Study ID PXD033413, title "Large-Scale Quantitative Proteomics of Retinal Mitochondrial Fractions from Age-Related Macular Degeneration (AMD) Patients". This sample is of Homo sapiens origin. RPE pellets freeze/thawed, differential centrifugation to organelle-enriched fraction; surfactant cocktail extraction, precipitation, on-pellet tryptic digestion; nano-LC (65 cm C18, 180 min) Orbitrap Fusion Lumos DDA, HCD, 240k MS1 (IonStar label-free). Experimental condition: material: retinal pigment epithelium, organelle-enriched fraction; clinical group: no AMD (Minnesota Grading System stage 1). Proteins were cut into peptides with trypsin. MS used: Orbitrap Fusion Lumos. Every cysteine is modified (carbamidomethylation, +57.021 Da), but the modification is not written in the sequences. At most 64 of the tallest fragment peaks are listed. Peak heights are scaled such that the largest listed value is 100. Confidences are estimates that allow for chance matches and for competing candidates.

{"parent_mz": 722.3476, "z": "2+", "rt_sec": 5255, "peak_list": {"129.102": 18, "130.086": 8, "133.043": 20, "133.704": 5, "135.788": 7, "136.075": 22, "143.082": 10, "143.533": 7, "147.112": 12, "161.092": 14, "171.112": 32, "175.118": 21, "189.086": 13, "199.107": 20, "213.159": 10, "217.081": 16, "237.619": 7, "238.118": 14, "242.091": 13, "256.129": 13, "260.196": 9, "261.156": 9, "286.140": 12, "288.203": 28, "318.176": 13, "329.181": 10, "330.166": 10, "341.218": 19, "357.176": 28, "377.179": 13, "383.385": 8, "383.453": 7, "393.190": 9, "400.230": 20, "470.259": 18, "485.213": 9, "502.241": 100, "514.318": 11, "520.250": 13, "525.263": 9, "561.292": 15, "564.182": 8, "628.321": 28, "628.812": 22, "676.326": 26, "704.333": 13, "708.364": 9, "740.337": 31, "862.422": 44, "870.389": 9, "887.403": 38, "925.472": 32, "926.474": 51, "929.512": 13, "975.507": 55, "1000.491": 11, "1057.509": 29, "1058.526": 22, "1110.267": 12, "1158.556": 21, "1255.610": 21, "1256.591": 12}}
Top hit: STPTGLFGYW(+15.99)GNK (confidence 0.90)
Chemical formula: C67H94N16O20 | Monoisotopic mass: 1442.6830 Da | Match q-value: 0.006 | Organism: Homo sapiens
Peaks accounted for:
129.102  y1-H2O
130.086  y1-NH3
136.075  imm(Y)
147.112  y1
161.092  a2
189.086  b2
238.118  internal PTG-H2O
256.129  internal PTG
261.156  y2
286.140  b3
318.176  y3
357.176  internal TPTG
502.241  y4-H2O
520.250  y4
740.337  y6
887.403  y7
1000.491  y8
1057.509  y9
1158.556  y10
1255.610  y11